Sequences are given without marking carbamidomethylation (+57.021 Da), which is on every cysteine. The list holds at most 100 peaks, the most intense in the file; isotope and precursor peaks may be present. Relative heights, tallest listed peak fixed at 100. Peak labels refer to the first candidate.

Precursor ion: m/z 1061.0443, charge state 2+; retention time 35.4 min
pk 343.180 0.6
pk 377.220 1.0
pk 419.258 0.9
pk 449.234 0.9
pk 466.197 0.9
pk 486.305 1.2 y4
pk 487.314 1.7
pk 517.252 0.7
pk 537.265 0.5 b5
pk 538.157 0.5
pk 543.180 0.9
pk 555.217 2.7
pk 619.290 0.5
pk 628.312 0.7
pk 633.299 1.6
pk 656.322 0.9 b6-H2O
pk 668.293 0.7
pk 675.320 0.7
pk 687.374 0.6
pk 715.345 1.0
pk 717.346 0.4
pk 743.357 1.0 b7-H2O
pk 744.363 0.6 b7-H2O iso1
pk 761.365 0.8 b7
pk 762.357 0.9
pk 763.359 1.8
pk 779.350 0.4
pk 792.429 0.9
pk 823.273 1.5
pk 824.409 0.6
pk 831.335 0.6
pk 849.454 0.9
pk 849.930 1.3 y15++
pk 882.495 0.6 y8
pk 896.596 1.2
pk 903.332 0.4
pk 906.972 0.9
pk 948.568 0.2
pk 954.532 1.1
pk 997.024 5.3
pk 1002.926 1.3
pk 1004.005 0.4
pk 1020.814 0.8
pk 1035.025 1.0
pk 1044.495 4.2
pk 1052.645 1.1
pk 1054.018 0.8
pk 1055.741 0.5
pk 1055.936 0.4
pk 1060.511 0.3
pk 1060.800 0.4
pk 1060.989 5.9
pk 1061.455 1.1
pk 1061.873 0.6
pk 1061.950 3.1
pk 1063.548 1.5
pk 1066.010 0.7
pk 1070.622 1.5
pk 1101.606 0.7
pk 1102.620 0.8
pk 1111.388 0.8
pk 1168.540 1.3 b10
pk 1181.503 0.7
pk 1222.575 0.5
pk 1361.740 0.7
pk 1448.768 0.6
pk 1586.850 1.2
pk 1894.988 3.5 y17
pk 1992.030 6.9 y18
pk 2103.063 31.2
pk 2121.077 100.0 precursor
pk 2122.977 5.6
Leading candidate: EPPVNHSPYFAPVAEPTIR
Match probability: 90%
Modified residues: none
Cleavages seen: 8 of 18
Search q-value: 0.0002

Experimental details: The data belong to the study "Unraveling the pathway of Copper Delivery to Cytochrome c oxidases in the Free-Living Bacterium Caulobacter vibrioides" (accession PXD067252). Sample organism: Caulobacter vibrioides NA1000. Experimental condition: strain: NA1000; material: whole cells. Protease: trypsin. Which instrument? timsTOF Pro.